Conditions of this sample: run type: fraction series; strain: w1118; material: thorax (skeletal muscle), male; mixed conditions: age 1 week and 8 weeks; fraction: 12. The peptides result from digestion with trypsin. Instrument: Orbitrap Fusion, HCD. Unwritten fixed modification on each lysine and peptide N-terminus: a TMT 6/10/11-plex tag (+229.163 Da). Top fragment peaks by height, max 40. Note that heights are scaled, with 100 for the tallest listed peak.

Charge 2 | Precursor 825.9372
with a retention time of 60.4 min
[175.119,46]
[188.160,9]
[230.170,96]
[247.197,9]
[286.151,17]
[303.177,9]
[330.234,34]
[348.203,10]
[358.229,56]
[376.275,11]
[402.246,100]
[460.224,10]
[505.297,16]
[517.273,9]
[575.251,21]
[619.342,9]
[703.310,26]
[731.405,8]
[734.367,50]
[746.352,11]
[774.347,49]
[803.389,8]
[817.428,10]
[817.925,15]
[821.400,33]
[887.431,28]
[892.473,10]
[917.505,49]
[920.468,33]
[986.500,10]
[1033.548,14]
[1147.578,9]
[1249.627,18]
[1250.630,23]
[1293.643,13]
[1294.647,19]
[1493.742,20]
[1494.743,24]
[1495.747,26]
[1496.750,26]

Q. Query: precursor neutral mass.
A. Multiplying (m/z − 1.00728) by 2 gives a neutral mass of 1649.860 Da.

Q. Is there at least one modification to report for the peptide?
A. Modifications to report: none.

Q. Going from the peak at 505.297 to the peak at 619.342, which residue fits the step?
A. Measured gap 114.045 versus residue mass 114.043: a match to asparagine (N).

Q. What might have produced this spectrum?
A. QFNDSVLTDVQR
How sure: near certain
Competing matches: none in contention

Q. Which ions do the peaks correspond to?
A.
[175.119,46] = y1
[188.160,9] = ?
[230.170,96] = tag ion
[247.197,9] = ?
[286.151,17] = y2-NH3
[303.177,9] = y2
[330.234,34] = a1
[348.203,10] = ?
[358.229,56] = b1
[376.275,11] = ?
[402.246,100] = y3
[460.224,10] = ?
[505.297,16] = b2
[517.273,9] = y4
[575.251,21] = ?
[619.342,9] = b3
[703.310,26] = ?
[731.405,8] = y6
[734.367,50] = b4
[746.352,11] = ?
[774.347,49] = ?
[803.389,8] = b5-H2O
[817.428,10] = parent-NH3++
[817.925,15] = parent-NH3++ M+1
[821.400,33] = b5
[887.431,28] = ?
[892.473,10] = a6
[917.505,49] = y8
[920.468,33] = b6
[986.500,10] = ?
[1033.548,14] = b7
[1147.578,9] = ?
[1249.627,18] = b9
[1250.630,23] = b9 M+1
[1293.643,13] = y11
[1294.647,19] = y11 M+1
[1493.742,20] = ?
[1494.743,24] = ?
[1495.747,26] = ?
[1496.750,26] = ?

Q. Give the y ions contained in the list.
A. y1, y2, y3, y4, y6, y8 and y11.